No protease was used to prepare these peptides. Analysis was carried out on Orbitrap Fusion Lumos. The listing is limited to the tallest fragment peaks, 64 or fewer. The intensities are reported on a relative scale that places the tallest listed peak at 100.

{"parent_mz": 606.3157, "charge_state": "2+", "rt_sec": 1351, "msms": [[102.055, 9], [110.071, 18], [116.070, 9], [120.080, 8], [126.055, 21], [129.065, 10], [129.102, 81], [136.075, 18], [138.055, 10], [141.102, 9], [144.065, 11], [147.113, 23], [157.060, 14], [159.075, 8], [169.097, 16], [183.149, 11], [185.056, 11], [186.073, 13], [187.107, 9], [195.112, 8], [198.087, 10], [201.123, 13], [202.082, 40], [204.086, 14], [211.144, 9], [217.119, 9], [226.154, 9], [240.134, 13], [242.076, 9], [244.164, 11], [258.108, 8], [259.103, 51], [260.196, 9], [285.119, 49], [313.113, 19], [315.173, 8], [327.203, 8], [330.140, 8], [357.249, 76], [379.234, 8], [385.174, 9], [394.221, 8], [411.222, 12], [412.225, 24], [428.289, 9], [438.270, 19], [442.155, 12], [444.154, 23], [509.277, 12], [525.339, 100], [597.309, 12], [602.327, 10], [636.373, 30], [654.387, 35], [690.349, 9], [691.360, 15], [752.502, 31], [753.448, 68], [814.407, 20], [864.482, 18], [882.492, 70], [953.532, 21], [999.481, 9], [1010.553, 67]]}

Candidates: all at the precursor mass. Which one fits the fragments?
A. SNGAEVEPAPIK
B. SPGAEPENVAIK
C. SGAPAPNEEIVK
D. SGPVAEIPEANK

A, i.e. SNGAEVEPAPIK.

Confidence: high, 99%
Fragment assignments: imm E at 102.055, internal GA at 129.065, y1-H2O at 129.102, internal PA-CO at 141.102, y1 at 147.113, internal PA at 169.097, internal PI-CO at 183.149, b2-NH3 at 185.056, b2 at 202.082, internal PI at 211.144, b3-NH3 at 242.076, internal GAE at 258.108, b3 at 259.103, y2 at 260.196, b4-NH3 at 313.113, b4 at 330.140, y3 at 357.249, internal PAPI at 379.234, y4 at 428.289, b5-NH3 at 442.155, y5 at 525.339, p-H2O 2+ at 597.309, y6-H2O at 636.373, y6 at 654.387, y7 at 753.448, y8-H2O at 864.482, y8 at 882.492, y9 at 953.532, y10 at 1010.553